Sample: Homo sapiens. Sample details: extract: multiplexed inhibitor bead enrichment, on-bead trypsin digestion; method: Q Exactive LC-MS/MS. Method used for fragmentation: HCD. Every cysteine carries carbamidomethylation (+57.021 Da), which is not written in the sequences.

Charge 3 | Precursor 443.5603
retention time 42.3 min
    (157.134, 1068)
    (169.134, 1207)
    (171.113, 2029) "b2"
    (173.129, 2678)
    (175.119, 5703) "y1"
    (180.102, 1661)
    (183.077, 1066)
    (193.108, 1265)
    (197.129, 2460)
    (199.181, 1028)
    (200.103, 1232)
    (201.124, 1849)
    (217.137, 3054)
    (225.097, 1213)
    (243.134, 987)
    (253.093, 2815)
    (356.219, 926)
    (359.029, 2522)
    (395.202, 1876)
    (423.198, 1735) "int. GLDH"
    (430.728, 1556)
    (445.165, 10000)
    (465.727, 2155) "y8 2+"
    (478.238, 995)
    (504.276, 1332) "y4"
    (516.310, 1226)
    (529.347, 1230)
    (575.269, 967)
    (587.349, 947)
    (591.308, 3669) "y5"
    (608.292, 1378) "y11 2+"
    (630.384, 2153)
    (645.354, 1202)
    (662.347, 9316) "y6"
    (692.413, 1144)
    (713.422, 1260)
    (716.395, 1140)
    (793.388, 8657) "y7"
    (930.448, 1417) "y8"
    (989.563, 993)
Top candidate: LGLDHMASSIER
Confidence: firm, 99%
Close rivals: none
Modified residues: none
Chemical formula: C55H93N17O19S
Precursor error: +2.7 ppm
Intensity explained: 41%
From protein: Heterogeneous nuclear ribonucleoprotein M (HNRNPM, P52272)
Position in protein: 460-471
Taxon: Homo sapiens
Precursor neutral mass: 1327.659 Da